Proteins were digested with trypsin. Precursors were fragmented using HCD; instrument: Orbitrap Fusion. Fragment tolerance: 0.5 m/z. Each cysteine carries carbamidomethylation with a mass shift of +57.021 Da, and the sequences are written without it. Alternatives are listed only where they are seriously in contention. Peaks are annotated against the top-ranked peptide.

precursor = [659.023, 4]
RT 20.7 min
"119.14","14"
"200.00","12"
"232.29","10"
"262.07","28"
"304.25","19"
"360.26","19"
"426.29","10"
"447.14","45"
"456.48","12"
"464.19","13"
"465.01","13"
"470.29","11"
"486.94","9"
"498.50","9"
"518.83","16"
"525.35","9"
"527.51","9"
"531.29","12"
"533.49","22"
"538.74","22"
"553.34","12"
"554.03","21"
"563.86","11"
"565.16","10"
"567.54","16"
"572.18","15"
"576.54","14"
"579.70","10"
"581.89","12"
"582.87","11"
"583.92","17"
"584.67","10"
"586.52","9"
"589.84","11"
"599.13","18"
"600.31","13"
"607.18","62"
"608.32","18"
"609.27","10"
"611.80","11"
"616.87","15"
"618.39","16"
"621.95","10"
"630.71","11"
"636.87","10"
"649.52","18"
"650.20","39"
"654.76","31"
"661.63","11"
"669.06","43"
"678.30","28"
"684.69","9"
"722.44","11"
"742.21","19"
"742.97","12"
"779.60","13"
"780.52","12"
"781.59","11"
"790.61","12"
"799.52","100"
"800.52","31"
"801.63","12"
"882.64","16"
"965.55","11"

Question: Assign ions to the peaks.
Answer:
* 232.29 = y2 +GR
* 360.26 = y4 +GA
* 447.14 = y5 +S
* 607.18 = y6 +C
* 304.25 = y6^2
* 678.30 = y7 +A
* 470.29 = y9^2 +CT
* 518.83 = y10^2 +P
* 262.07 = b2 +TC
* 684.69 = b12^2
* 799.52 = b14^2 +DD
* 654.76 = precursor-18^4
* 608.32 = y6 13C

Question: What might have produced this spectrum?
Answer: TCPNCHGRGEVVDDPCTACSGAGR
Reliability: 99%
Could also be: -